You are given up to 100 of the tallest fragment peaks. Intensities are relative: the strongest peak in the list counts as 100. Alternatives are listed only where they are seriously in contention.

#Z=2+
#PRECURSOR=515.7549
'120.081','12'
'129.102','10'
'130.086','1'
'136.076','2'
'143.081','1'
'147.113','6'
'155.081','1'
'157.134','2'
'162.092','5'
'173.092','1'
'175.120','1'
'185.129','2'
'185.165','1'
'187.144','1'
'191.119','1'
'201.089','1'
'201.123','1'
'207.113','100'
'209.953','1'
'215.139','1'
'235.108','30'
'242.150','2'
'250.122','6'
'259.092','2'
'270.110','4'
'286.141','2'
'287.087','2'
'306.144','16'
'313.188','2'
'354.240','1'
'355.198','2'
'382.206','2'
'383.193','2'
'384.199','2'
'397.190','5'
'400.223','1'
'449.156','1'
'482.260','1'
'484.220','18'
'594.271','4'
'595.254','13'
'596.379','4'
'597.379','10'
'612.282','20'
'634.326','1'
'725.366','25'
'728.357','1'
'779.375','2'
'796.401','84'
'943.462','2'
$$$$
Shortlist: {"SFAIQSFCK": "99%"}
Formula: C47H71N11O13S
Precursor error: -0.1 ppm
Intensity explained: 86%
Backbone bonds with an ion: 8 of 8
Observed mass: 1029.495 Da
Order not fixed by the main ion series: none
Peaks accounted for:
y1 147.113
y2 250.122
y3 397.190
y4 484.220
y5 612.282
y6 725.366
y7 796.401
y8 943.462
b2 235.108
b3 306.144
b6 634.326
y1-H2O 129.102
y1-NH3 130.086
y5-H2O 594.271
y5-NH3 595.254
y7-NH3 779.375
a2 207.113
int(AI-CO) 157.134
int(AI) 185.129
int(IQ) 242.150
int(AIQ) 313.188
immonium F 120.081

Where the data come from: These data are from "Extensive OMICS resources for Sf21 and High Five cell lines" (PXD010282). Species listed for the study: Spodoptera frugiperda and Trichoplusia ni. Sample conditions: strain: High Five; material: cells; extract: tryptic peptides, high pH reversed-phase prefractionated; method: MaxQuant Andromeda peak list, HCD FTMS. Proteolysis was carried out with trypsin. Multiply charged fragments may be listed at their singly charged m/z, since the data were charge-deconvoluted.